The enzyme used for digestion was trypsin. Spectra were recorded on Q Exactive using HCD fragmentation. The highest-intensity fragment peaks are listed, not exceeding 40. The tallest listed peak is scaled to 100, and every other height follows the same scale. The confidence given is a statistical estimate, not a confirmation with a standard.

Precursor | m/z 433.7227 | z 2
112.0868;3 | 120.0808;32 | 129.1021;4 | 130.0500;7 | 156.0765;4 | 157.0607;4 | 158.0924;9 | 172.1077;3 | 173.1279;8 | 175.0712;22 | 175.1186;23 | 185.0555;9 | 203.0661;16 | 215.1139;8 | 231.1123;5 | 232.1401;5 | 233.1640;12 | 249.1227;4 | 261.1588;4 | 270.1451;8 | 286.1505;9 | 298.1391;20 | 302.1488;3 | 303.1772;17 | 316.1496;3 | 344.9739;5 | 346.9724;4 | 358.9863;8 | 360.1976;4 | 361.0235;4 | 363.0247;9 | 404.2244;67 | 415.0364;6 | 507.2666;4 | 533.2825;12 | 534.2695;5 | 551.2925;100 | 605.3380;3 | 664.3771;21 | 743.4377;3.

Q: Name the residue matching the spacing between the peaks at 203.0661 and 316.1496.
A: A residue mass of 113.0841, that of leucine or isoleucine (L/I), matches the observed gap of 113.0835.

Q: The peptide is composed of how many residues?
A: A total of 8 residues.

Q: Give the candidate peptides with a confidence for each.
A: DSLFTAGR 0.99

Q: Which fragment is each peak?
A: y1 = 175.1186 | y2 = 232.1401 | y3 = 303.1772 | y4 = 404.2244 | y5 = 551.2925 | y6 = 664.3771 | b2 = 203.0661 | b3 = 316.1496 | y1-NH3 = 158.0924 | y2-NH3 = 215.1139 | y3-NH3 = 286.1505 | y5-H2O = 533.2825 | y5-NH3 = 534.2695 | b2-H2O = 185.0555 | b3-H2O = 298.1391 | a2 = 175.0712 | internal-FT-H2O = 231.1123 | internal-LF-CO = 233.1640 | internal-FT = 249.1227 | internal-LF = 261.1588 | Imm-R-NH3 = 112.0868 | Imm-F = 120.0808

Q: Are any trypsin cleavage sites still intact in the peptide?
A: Count: 0.

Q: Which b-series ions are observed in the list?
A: b2 and b3.

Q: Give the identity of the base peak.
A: The ion y5 accounts for m/z 551.2925: the last 5 residues (FTAGR), charge 1+.